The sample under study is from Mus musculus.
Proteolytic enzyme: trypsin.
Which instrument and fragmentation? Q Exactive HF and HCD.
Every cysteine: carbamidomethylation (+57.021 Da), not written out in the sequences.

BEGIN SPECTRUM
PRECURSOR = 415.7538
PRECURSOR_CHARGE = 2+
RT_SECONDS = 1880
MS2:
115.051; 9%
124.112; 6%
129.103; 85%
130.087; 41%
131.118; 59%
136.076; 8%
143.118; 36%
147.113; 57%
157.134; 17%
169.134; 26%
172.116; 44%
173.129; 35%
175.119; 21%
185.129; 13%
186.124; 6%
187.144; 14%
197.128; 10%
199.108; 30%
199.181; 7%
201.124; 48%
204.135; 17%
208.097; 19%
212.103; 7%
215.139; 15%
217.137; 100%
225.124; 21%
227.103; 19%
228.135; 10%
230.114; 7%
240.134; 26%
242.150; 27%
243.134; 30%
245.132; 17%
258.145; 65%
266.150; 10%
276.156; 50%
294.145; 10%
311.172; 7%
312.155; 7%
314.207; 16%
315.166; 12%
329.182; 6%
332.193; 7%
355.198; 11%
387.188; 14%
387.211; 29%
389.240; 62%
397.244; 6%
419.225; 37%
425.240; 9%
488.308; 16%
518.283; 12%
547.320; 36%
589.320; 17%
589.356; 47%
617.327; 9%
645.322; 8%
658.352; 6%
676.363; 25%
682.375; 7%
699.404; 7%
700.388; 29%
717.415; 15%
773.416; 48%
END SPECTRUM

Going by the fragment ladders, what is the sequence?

The neutral mass is 829.493 Da for the 2+ precursor at m/z 415.7538.

In the y series, reading runs from the C-terminus and begins at water plus a proton (19.018):
y1 147.113: +128.095 = K
y2 276.156: +129.043 = E
y3 389.240: +113.084 = L/I
y4 488.308: +99.068 = V
y5 589.356: +101.048 = T
y6 717.415: +128.059 = Q
Delta mass, final y ion to intact peptide (MH+): 113.09 = L/I

Matched peptide: LQTVLEK. Calculated mass: 829.491 Da. These steps cannot tell L from I.

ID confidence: 0.99
Fragment matches: 147.11: y1; 276.16: y2; 389.24: y3; 488.31: y4; 589.36: y5; 717.42: y6; 242.15: b2; 129.10: y1-H2O; 130.09: y1-NH3; 258.15: y2-H2O; 699.40: y6-H2O; 700.39: y6-NH3; 225.12: b2-NH3; 425.24: b4-NH3; 311.17: int. QTV-H2O; 314.21: int. TVL; 329.18: int. QTV